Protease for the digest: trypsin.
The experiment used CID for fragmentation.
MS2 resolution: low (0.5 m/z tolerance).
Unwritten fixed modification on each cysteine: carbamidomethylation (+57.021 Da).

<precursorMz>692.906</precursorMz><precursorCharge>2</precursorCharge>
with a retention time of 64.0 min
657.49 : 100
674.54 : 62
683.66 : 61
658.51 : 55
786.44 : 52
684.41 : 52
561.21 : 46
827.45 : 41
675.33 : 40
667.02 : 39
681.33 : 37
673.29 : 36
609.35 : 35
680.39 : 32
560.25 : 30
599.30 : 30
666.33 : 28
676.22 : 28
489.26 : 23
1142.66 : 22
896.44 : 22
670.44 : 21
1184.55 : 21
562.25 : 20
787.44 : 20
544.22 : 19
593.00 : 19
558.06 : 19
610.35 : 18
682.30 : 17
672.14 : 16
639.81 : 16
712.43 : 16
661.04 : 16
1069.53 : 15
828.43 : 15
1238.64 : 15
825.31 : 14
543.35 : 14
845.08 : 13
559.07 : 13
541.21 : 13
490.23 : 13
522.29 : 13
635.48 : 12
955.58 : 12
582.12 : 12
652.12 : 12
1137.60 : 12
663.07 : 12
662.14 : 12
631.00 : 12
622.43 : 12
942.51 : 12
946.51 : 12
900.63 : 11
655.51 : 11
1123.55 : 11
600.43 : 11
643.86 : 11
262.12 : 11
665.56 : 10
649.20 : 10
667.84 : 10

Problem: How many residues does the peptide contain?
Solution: A total of 12 residues.

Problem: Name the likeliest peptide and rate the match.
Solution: LEDQILLAQITK
Estimated confidence: firm

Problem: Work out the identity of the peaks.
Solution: 683.66 precursor-H2O^2, 786.44 y7, 673.29 y6, 560.25 y5, 599.30 b5, 489.26 y4, 1142.66 y10, 896.44 b8, 787.44 y7 iso1, 712.43 b6, 1238.64 b11, 825.31 b7, 1137.60 b10, 600.43 b5 iso1

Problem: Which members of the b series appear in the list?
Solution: b5, b6, b7, b8, b10 and b11.

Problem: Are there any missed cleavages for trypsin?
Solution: It has none.